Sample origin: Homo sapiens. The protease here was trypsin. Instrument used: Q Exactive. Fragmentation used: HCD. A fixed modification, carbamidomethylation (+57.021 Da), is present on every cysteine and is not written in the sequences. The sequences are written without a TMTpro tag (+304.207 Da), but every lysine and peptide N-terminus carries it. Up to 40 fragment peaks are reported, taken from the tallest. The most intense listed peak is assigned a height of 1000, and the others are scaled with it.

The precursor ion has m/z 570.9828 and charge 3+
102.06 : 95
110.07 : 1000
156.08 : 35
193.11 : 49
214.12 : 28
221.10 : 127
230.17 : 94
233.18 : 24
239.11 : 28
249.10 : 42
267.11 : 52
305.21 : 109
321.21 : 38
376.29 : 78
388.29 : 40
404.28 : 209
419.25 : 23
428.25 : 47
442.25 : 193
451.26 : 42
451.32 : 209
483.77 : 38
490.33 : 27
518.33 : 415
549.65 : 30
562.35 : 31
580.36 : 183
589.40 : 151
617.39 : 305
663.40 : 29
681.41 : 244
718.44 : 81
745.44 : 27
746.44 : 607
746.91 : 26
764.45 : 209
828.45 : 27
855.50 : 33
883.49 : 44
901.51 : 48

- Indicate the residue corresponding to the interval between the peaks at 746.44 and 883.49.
  The gap amounts to 137.05; the matching residue is histidine (H) at residue mass 137.06.

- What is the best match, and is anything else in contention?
  VNVEHM[Oxidation]TEK (99%)

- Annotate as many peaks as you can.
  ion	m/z
y1	451.32
y2	580.36
y3	681.41
y4	828.45
b1	404.28
b2	518.33
b3	617.39
b4	746.44
b5	883.49
b5^2	442.25
y2-H2O	562.35
y3-H2O	663.40
y4-CH4SO	764.45
y5-CH4SO	901.51
a1	376.29
a2	490.33
a3	589.40
a4	718.44
a5	855.50
p-CH4SO^3	549.65
int NV	214.12
int EH-CO	239.11
int EH-H2O	249.10
int EH	267.11
immonium E	102.06
immonium H	110.07
cleaved tag	305.21